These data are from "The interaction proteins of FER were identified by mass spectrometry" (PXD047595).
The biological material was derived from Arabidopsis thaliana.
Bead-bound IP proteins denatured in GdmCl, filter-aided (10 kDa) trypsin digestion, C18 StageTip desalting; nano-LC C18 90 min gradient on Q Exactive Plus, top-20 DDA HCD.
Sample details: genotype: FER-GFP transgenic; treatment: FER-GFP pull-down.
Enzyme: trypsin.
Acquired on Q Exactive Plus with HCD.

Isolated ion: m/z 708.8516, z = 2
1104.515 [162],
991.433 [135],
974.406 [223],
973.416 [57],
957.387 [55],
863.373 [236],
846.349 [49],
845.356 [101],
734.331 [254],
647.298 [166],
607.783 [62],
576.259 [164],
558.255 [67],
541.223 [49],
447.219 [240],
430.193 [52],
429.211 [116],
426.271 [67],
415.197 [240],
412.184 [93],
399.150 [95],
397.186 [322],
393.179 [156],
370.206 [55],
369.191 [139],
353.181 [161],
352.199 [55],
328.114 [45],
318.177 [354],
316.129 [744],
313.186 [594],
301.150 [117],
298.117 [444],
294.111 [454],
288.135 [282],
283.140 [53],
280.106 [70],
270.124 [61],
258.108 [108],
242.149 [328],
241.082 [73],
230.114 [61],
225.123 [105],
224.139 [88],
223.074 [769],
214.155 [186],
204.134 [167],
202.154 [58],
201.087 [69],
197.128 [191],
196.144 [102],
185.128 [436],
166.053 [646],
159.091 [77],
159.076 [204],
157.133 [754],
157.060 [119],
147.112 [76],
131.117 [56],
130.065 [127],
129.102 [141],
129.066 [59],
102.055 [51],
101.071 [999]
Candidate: ALQLQESAEENGK
How sure: very high
Modifications: none
Chemical formula: C58H97N17O24
Precursor error: -0.4 ppm
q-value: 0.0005
Observed mass: 1415.689 Da
Peak annotations:
m/z 147.112: y1+
m/z 204.134: y2+
m/z 318.177: y3+
m/z 447.219: y4+
m/z 576.259: y5+
m/z 647.298: y6+
m/z 734.331: y7+
m/z 863.373: y8+
m/z 991.433: y9+
m/z 1104.515: y10+
m/z 185.128: b2+
m/z 313.186: b3+
m/z 426.271: b4+
m/z 129.102: y1-H2O+
m/z 301.150: y3-NH3+
m/z 429.211: y4-H2O+
m/z 430.193: y4-NH3+
m/z 558.255: y5-H2O+
m/z 845.356: y8-H2O+
m/z 846.349: y8-NH3+
m/z 973.416: y9-H2O+
m/z 974.406: y9-NH3+
m/z 607.783: y11-H2O++
m/z 157.133: a2+
m/z 370.206: int QLQ
m/z 101.071: immonium Q
m/z 102.055: immonium E